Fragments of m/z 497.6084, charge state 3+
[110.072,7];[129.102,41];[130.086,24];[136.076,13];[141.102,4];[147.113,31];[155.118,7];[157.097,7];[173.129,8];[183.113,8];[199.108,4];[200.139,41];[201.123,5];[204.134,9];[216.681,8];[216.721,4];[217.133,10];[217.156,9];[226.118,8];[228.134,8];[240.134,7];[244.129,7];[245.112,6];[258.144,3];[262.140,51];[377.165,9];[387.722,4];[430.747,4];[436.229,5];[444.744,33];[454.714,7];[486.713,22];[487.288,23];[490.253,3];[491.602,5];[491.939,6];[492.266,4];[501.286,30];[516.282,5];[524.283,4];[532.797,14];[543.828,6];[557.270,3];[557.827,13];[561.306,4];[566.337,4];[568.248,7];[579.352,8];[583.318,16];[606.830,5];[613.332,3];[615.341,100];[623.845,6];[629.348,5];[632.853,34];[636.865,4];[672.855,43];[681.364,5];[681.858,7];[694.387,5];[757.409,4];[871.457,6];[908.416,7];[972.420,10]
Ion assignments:
ion	m/z
y1	147.113
y2	262.140
y3	377.165
y4	490.253
b6 2+	387.722
b7 2+	444.744
b8 2+	501.286
b9 2+	557.827
b10 2+	615.341
b11 2+	672.855
y1-H2O	129.102
y1-NH3	130.086
y2-H2O	244.129
y2-NH3	245.112
b5-NH3	629.348
b6-NH3	757.409
b7-NH3	871.457
b7-NH3 2+	436.229
b10-NH3 2+	606.830
p-H2O 3+	491.602
internal NL-CO	200.139
internal NL	228.134
imm(Y)	136.076
p-H2O 3+ iso1	491.939
Peptide candidates:
1. RRVYAQNLIDDK, probability 99%
Elemental formula: C64H107N21O20
Share of listed intensity explained: 61%
Bonds covered: 6 of 11
Source protein: SH3 and multiple ankyrin repeat domains protein 3 (Shank3, Q4ACU6)
Position in protein: 94-105
Organism: Mus musculus

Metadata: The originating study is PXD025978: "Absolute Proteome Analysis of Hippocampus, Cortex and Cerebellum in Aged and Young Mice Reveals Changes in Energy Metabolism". The sample is from Mus musculus. Experimental condition: strain: C57BL/10J; extract: SDS lysate, MED FASP LysC and trypsin digest. Protein digestion was performed with trypsin. Acquisition details: instrument Q Exactive HF, fragmentation HCD.